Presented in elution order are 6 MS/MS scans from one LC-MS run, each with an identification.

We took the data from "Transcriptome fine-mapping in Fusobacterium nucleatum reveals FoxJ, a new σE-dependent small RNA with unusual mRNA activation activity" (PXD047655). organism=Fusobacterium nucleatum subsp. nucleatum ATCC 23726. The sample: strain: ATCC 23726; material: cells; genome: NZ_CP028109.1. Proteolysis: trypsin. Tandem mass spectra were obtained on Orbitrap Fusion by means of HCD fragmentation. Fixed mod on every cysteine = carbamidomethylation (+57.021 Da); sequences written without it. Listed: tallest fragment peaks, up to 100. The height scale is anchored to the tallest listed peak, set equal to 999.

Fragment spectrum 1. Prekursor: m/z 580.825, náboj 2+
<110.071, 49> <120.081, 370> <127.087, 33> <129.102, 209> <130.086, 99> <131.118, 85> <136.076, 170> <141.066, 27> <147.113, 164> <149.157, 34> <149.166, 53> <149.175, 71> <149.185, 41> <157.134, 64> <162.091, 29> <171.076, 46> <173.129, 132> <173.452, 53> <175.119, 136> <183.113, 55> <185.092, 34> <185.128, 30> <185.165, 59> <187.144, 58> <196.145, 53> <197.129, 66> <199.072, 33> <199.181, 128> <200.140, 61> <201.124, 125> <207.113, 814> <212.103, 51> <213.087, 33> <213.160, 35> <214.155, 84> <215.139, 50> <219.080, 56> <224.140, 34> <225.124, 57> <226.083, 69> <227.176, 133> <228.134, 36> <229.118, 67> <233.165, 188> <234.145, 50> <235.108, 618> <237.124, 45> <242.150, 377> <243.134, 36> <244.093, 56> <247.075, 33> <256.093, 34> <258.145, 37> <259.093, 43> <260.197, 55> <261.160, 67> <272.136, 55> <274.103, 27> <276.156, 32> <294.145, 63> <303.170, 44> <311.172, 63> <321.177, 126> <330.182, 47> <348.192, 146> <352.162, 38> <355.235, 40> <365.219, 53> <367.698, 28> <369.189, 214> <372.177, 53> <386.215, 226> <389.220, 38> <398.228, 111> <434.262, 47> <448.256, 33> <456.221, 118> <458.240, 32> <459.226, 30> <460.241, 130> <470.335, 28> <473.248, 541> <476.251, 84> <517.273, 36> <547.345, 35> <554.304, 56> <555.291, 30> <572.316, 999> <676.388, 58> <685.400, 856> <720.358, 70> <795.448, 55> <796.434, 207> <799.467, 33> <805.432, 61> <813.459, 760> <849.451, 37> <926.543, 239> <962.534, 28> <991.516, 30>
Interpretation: SFIQIVSPNR
Estimated confidence: 99%
Other possibilities: n/a
Mods: none; Calculated monoisotopic mass: 1159.6350 Da; Intensity explained: 66%; Bonds covered: 7 of 9; Precursor neutral mass: 1159.635 Da
Annotation:
572.316  y5
685.400  y6
207.113  a2
813.459  y7
235.108  b2
473.248  y4
242.150  internal-IQ
120.081  imm F
926.543  y8
386.215  y3
369.189  y3-NH3
796.434  y7-NH3
233.165  internal-FI-CO
348.192  b3
175.119  y1
456.221  y4-NH3
398.228  y7-H2O(2+)
476.251  b4
214.155  internal-IQ-CO
261.160  internal-FI
185.165  internal-IV-CO
554.304  y5-H2O
795.448  y7-H2O
272.136  y2-NH3
212.103  internal-PN
330.182  b3-H2O
355.235  internal-IQI
389.220  internal-FIQ
213.160  internal-IV
185.092  internal-SP
448.256  a4
458.240  b4-H2O
555.291  y5-NH3
459.226  b4-NH3
Probable co-eluting peptide: ENIEEIISSK, 2+, precursor 581.30. Ions: y1 147.113, y2 234.145, b2 244.093, y3 321.177, y4 434.262, y5 547.345, y6 676.388, y7 805.432

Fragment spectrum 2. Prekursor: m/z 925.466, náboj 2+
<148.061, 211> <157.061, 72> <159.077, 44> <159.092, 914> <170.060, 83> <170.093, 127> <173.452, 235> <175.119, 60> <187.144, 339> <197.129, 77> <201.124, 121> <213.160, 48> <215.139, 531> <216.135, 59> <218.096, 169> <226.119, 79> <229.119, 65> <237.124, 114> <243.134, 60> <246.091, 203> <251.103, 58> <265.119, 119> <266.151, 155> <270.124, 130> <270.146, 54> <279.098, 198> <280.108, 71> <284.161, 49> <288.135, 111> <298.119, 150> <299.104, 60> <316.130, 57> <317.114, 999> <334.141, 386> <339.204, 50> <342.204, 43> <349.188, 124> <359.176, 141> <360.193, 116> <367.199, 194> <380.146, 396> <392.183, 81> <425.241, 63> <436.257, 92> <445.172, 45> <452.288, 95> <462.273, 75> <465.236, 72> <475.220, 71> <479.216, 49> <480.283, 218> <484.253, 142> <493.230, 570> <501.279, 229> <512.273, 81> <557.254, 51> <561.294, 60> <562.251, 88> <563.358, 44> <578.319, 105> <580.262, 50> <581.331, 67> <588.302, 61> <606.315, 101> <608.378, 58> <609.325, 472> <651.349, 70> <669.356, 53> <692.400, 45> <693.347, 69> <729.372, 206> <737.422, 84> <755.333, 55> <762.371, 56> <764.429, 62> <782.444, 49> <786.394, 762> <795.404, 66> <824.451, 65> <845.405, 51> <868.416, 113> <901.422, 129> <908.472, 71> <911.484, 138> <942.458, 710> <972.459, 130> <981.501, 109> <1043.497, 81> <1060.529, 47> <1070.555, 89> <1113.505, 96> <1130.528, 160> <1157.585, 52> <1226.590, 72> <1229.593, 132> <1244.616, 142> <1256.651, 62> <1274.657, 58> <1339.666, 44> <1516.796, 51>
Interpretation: LTYDISSKPPATIEWE
Estimated confidence: 99%
Other possibilities: n/a
Mods: none; Calculated monoisotopic mass: 1848.9145 Da; Intensity explained: 47%; Bonds covered: 10 of 15; Precursor neutral mass: 1848.917 Da
Annotation:
159.092  imm W
942.458  y8
493.230  b4
215.139  b2
609.325  internal-PPATIE
380.146  internal-TYD
334.141  y2
187.144  a2
480.283  internal-PPATI
148.061  y1
367.199  internal-PPAT
266.151  internal-PPA
1244.616  y11
360.193  b3-H2O
578.319  a5
606.315  b5
1070.555  y9
392.183  internal-YDI
512.273  internal-PATIE
197.129  b2-H2O
465.236  a4
908.472  b8
475.220  b4-H2O
693.347  b6
1256.651  b12-H2O
588.302  b5-H2O
1274.657  b12
316.130  y2-H2O
762.371  b7-H2O
270.146  internal-PAT
1157.585  y10
1516.796  b14
845.405  y7
479.216  internal-YDIS
445.172  y3-H2O

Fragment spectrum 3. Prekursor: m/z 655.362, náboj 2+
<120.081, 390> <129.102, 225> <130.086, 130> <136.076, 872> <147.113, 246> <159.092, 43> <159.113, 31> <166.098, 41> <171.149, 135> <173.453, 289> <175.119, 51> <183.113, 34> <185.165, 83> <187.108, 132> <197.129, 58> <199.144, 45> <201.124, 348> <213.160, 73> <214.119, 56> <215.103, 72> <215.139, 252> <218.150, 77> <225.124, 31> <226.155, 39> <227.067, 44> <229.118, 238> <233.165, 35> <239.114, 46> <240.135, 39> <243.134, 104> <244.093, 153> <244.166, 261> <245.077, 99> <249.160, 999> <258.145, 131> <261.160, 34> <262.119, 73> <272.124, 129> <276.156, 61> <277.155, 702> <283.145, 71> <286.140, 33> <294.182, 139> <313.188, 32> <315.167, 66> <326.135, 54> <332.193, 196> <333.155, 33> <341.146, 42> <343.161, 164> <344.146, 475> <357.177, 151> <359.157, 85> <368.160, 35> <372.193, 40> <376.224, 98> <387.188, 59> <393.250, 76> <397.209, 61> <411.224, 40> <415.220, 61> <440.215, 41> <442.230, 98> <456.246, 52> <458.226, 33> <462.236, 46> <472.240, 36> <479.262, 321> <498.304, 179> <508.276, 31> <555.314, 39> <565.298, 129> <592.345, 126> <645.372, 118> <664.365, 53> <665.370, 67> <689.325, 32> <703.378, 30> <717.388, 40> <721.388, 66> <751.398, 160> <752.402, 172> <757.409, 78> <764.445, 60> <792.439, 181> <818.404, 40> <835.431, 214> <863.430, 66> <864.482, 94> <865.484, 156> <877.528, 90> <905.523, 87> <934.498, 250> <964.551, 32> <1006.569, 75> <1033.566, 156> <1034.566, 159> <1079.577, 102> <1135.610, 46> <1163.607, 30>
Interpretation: YLVVNEIFNAK
Estimated confidence: 99%
Other possibilities: n/a
Mods: none; Calculated monoisotopic mass: 1308.7078 Da; Intensity explained: 59%; Bonds covered: 9 of 10; Precursor neutral mass: 1308.709 Da
Annotation:
249.160  a2
136.076  imm Y
277.155  b2
120.081  imm F
201.124  y2-NH3
479.262  y4
215.139  internal-EI-CO
934.498  y8
147.113  y1
129.102  y1-H2O
835.431  y7
332.193  y3
343.161  internal-VNE
1034.566  y9 isotope
1033.566  y9
244.093  internal-NE
357.177  internal-NEI
171.149  internal-VV-CO
130.086  y1-NH3
592.345  y5
243.134  internal-EI
442.230  internal-VVNE
376.224  b3
185.165  internal-LV-CO
218.150  y2
262.119  internal-FN
213.160  internal-LV
315.167  y3-NH3
721.388  y6
214.119  internal-VN
456.246  internal-VNEI
462.236  y4-NH3
1135.610  a10
199.144  internal-VV
818.404  y7-NH3
233.165  internal-IF-CO
261.160  internal-IF
333.155  internal-FNA
313.188  internal-VVN
225.124  internal-EI-H2O
703.378  y6-H2O
1163.607  b10
Probable co-eluting peptide: VEDVLSVGDVFK, 2+, precursor 653.85. Ions: b2 229.118, y2 294.182, b3 344.146, y3 393.250, y4 508.276, y5 565.298, y6 664.365, y7 751.398, y8 864.482

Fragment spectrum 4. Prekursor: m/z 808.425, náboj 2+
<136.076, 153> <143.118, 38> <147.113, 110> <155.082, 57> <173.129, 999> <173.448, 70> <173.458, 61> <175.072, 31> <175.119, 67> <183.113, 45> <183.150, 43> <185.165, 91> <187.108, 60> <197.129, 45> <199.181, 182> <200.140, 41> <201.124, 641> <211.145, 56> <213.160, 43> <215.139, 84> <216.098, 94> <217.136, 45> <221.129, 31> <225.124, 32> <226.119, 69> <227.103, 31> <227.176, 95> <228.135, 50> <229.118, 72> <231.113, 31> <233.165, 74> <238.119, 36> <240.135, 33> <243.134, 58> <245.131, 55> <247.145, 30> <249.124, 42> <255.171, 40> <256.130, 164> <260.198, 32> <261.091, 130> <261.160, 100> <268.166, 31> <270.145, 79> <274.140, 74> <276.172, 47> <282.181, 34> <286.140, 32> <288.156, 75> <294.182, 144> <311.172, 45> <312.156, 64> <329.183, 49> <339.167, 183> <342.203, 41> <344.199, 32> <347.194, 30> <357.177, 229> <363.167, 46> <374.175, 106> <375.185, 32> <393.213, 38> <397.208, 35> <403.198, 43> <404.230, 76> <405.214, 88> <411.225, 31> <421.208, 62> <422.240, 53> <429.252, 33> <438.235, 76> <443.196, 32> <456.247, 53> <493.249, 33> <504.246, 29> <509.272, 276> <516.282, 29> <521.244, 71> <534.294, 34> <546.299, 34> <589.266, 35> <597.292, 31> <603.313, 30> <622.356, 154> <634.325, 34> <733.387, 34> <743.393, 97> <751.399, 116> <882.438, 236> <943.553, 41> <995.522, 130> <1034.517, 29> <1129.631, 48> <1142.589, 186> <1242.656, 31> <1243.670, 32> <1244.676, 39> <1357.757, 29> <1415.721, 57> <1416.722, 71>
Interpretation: TVSSVFIMELSQFK
Estimated confidence: 99%
Other possibilities: n/a
Mods: none; Calculated monoisotopic mass: 1614.8327 Da; Intensity explained: 66%; Bonds covered: 12 of 13; Precursor neutral mass: 1614.835 Da
Annotation:
173.129  a2
201.124  b2
509.272  y4
882.438  y7
357.177  b4-H2O
1142.589  y9
256.130  internal-VSS-H2O
622.356  y5
294.182  y2
995.522  y8
261.091  internal-ME
751.399  y6
147.113  y1
374.175  internal-IME
261.160  internal-FI
216.098  internal-SQ
405.214  y3-NH3
215.139  internal-EL-CO
270.145  b3-H2O
404.230  y3-H2O
288.156  b3
274.140  internal-VSS
233.165  internal-FI-CO
1416.722  y12 isotope
521.244  internal-FIME
421.208  internal-SSVF
187.108  internal-VS
243.134  internal-EL
1415.721  y12
245.131  internal-IM
456.247  b5-H2O
422.240  y3
329.183  internal-LSQ
276.172  y2-H2O
363.167  internal-SQF
217.136  internal-IM-CO
183.113  b2-H2O
311.172  internal-LSQ-H2O
733.387  y6-H2O
375.185  b4
225.124  internal-EL-H2O
175.072  internal-SS
603.313  b6-H2O
347.194  a4
247.145  internal-VF

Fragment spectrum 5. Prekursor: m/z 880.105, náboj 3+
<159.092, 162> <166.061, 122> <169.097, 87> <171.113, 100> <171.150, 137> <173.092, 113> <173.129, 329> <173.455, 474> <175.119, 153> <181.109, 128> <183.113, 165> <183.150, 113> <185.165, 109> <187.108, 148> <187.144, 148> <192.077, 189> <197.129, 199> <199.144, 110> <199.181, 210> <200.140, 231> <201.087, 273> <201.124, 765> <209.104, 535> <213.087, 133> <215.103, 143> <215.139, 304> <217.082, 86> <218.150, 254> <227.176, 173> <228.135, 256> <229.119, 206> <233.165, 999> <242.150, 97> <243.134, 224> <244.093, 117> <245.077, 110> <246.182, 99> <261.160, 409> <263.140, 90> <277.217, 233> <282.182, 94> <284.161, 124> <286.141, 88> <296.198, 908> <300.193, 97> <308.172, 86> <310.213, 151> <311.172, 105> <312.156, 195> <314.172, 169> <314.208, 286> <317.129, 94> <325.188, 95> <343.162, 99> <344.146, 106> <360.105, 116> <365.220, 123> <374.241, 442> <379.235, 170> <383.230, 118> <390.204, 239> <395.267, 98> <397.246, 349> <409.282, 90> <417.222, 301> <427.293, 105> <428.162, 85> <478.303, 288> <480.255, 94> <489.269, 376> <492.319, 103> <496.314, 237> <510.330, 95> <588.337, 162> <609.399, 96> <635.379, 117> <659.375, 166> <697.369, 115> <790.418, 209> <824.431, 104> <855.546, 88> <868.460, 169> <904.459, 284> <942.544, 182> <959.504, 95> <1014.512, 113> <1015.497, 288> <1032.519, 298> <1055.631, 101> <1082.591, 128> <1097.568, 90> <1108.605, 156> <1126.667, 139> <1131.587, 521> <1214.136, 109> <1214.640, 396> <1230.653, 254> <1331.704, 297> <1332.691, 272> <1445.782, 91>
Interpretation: FIEAMDEDFNTAQALGHIFELVK
Estimated confidence: 90%
Other possibilities: n/a
Mods: none; Calculated monoisotopic mass: 2637.2785 Da; Intensity explained: 13%; Bonds covered: 7 of 22; Precursor neutral mass: 2637.293 Da
Annotation:
233.165  a2
261.160  b2
1015.497  y18-NH3(2+)
390.204  b3
942.544  y8
1126.667  y10
635.379  y5
1055.631  y9
246.182  y2
Probable co-eluting peptide: ISILTVVQNMAVDGVAK, 2+, precursor 879.50. Ions: b2 201.124, y2 218.150, b3 314.208, y4 374.241, b4 427.293, y5 489.269, y6 588.337, y7 659.375, y8 790.418, y9 904.459, y10 1032.519, y11 1131.587, y12 1230.653, y13 1331.704

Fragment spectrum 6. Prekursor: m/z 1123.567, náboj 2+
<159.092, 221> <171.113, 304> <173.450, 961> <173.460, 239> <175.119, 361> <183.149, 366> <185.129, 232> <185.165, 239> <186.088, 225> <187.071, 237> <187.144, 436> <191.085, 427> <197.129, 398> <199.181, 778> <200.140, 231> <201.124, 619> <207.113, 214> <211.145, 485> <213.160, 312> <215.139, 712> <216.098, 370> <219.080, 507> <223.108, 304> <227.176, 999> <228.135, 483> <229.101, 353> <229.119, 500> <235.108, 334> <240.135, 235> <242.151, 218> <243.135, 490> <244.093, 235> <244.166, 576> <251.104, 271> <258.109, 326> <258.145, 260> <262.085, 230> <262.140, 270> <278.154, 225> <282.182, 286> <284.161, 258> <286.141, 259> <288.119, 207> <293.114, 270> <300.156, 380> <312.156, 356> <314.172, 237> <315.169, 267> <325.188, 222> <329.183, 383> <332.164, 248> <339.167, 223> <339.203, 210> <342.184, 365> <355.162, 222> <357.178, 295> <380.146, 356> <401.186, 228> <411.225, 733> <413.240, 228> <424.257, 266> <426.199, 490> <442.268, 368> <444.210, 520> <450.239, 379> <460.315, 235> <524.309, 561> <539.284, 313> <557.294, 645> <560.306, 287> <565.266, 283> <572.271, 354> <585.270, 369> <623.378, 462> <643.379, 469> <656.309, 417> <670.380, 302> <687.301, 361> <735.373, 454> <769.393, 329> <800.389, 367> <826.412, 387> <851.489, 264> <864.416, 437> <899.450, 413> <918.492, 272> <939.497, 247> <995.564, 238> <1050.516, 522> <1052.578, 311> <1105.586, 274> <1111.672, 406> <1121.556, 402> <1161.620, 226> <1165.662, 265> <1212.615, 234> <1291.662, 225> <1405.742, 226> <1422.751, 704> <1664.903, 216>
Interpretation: SMLSYELPLAEIVIDFYDK
Estimated confidence: 90%
Other possibilities: n/a
Mods: none; Calculated monoisotopic mass: 2245.1228 Da; Intensity explained: 12%; Bonds covered: 9 of 18; Precursor neutral mass: 2245.119 Da
Annotation:
1422.751  y12
219.080  b2
191.085  a2
899.450  y7
800.389  y6
687.301  y5
572.271  y4
262.140  y2
332.164  b3
1212.615  y10
401.186  b4-H2O
1405.742  y12-NH3